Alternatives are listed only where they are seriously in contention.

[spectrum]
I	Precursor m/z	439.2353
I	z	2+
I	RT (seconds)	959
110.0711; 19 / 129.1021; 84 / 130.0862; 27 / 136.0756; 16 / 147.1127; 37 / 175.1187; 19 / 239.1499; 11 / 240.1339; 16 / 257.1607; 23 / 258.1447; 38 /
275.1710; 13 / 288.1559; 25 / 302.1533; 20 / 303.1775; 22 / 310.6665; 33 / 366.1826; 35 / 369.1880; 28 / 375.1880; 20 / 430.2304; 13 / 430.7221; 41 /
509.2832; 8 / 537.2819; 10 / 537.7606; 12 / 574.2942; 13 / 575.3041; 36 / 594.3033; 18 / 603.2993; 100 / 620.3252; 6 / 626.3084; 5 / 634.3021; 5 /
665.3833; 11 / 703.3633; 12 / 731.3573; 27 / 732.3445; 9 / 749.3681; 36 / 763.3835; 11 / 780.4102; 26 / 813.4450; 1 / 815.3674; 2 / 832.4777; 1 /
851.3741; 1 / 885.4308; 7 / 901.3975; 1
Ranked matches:
#1 PDRPHQK (confidence 0.98)
Modified residues: none
Calculated mass: 876.4566 Da
Error: -0.6 ppm
Bonds covered: 5 of 6
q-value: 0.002
From protein: Ubiquitin carboxyl-terminal hydrolase 7 (USP7, Q93009)
Residues: 107-113
Taxon: Homo sapiens
Precursor neutral mass: 876.456 Da
Residues whose order the peaks leave open: P4-H5
Fragment ions: 110.07 imm(H) | 129.10 y1-H2O | 130.09 y1-NH3 | 147.11 y1 | 257.16 y2-H2O | 258.14 y2-NH3 | 275.17 y2 | 302.15 b5^2 | 366.18 b6^2 | 369.19 b3 | 430.23 precursor-H2O^2 | 430.72 precursor-NH3^2 | 509.28 y4 | 575.30 a5 | 603.30 b5 | 665.38 y5 | 703.36 a6 | 731.36 b6 | 763.38 y6-NH3 | 780.41 y6

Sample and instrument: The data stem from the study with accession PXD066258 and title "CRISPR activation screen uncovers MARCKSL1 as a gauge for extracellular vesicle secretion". Sample organism: Homo sapiens. The study asks how cells balance plasma membrane budding and late endosome fusion in extracellular vesicle release, following up a CRISPRa screen that identified MARCKSL1 as a regulator of CD63 surface display. These runs are gel bands from TurboID proximity biotinylation pull-downs used to find MARCKSL1 interaction partners in human cells. enzyme=trypsin. Fragmentation type: HCD.